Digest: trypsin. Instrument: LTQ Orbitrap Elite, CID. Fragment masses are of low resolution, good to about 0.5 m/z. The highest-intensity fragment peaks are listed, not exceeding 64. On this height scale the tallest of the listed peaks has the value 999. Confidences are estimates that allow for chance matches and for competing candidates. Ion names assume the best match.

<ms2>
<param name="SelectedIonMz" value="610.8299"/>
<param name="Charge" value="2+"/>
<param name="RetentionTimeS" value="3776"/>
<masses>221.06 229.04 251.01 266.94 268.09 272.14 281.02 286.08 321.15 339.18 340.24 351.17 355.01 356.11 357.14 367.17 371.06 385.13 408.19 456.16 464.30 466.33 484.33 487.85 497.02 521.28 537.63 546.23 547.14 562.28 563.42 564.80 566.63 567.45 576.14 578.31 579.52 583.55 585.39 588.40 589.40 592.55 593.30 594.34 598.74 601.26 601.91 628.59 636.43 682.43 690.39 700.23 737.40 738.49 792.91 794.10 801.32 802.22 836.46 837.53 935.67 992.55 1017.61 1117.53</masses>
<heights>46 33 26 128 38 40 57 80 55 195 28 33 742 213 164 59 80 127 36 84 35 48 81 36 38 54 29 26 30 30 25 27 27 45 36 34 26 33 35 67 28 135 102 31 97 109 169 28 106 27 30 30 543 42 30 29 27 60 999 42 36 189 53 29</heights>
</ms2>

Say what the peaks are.
351.17 -> y3, 408.19 -> y4, 521.28 -> y5, 636.43 -> y6, 737.40 -> y7, 836.46 -> y8, 935.67 -> y9, 992.55 -> y10, 229.04 -> b2, 286.08 -> b3, 385.13 -> b4, 484.33 -> b5, 585.39 -> b6, 1017.61 -> b10, 367.17 -> b4-18, 466.33 -> b5-18, 682.43 -> b7-18, 456.16 -> a5, 601.91 -> precursor-18^2, 738.49 -> y7 iso1, 837.53 -> y8 iso1

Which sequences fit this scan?
LDGVVTDLGFGK
Probability correct: 0.99